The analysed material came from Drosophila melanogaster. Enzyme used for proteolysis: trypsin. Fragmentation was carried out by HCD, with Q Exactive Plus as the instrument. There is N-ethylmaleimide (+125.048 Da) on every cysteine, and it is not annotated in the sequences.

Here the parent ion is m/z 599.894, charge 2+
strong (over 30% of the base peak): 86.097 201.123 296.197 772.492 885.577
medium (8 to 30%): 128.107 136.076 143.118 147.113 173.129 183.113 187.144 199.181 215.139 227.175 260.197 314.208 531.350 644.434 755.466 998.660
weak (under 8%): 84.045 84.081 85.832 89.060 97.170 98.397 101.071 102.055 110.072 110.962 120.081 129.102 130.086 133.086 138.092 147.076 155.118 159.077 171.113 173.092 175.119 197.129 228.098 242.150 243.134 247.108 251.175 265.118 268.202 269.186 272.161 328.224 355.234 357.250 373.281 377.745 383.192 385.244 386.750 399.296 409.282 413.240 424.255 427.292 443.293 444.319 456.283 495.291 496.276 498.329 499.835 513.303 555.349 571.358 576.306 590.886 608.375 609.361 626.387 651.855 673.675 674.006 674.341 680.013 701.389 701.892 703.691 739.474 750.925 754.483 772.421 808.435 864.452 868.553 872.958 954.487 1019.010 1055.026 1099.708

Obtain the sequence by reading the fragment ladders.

Neutral precursor mass: 1197.773 Da, from m/z 599.894 at charge 2+.

y series from the C-terminal end, starting value H2O + H+ (19.018):
y1 147.113: +128.095 = K
y2 260.197: +113.084 = L/I
y3 373.281: +113.084 = L/I
y4 444.319: +71.038 = A
y5 531.350: +87.031 = S
y6 644.434: +113.084 = L/I
y7 772.492: +128.058 = Q
y8 885.577: +113.085 = L/I
y9 998.660: +113.083 = L/I
y10 1099.708: +101.048 = T
Going from the last y ion to the whole peptide (MH+): 99.07 = V

b series from the N-terminal end, starting value H+ (1.007):
b2 201.123: +200.116 = a gap (could be L/I + S, or T + V, in either order)
b3 314.208: +113.085 = L/I
b4 427.292: +113.084 = L/I
b5 555.349: +128.057 = Q
b7 755.466: +200.117 = a gap (could be L/I + S, or T + V, in either order)

The peptide that matches is VTILQLSALLK, with a calculated mass of 1197.770 Da. The steps do not tell L from I, so the letters chosen there are not shown by the ladders.

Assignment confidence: secure
Fragment assignments:
- 147.113: y1 +K
- 260.197: y2 +L
- 373.281: y3 +L
- 444.319: y4 +A
- 531.350: y5 +S
- 644.434: y6 +L
- 772.492: y7 +Q
- 386.750: y7++
- 885.577: y8 +L
- 443.293: y8++
- 998.660: y9 +I
- 499.835: y9++
- 1099.708: y10 +T
- 201.123: b2 +VT
- 314.208: b3 +I
- 427.292: b4 +L
- 555.349: b5 +Q
- 755.466: b7 +LS
- 129.102: y1-H2O
- 130.086: y1-NH3
- 754.483: y7-H2O
- 377.745: y7-H2O++
- 868.553: y8-NH3
- 183.113: b2-H2O
- 296.197: b3-H2O
- 409.282: b4-H2O
- 173.129: a2
- 399.296: a4
- 590.886: prec-H2O++
- 159.077: internal SA
- 187.144: internal TI-CO
- 197.129: internal TI-H2O
- 199.181: internal IL-CO
- 215.139: internal TI
- 227.175: internal IL
- 242.150: internal LQ
- 272.161: internal LSA
- 328.224: internal TIL
- 355.234: internal ILQ
- 385.244: internal LSAL
- 456.283: internal TILQ
- 84.045: imm Q-NH3
- 84.081: imm K-NH3
- 86.097: imm L/I
- 101.071: imm Q